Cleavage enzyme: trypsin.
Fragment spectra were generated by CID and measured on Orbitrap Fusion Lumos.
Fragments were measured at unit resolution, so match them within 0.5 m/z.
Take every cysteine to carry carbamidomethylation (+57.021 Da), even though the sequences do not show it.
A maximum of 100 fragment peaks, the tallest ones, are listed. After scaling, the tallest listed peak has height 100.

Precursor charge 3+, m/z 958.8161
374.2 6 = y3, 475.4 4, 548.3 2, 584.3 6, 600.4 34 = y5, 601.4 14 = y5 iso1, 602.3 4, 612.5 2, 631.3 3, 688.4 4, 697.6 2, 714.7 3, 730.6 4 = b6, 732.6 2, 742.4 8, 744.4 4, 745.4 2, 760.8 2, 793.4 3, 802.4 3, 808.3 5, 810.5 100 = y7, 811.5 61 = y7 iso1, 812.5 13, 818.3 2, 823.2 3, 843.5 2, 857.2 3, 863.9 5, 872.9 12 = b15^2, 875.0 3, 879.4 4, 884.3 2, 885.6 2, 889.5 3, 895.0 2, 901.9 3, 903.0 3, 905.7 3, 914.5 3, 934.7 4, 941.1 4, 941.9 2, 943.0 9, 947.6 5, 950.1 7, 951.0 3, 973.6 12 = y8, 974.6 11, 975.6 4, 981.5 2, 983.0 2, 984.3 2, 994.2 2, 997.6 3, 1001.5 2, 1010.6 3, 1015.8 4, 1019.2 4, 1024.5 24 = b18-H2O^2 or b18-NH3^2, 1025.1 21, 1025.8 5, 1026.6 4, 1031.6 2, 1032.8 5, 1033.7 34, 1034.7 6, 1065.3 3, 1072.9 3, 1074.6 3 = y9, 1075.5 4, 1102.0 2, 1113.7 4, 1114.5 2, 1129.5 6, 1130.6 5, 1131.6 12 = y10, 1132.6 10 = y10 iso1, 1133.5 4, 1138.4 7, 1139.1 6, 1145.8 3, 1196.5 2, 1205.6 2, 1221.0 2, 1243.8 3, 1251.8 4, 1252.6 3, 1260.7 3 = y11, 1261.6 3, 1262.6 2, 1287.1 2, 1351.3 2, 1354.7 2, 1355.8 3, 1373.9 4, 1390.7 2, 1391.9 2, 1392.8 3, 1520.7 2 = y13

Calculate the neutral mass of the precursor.
A neutral mass of 2873.426 Da follows from (m/z − 1.00728) × 3.

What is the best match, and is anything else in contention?
RPFMVVATQNPIEMEGTYPLPEAQR
Conf.: 0.99

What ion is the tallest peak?
The ion observed at m/z 810.5 is y7. It represents the last 7 residues (PLPEAQR), charge 1+.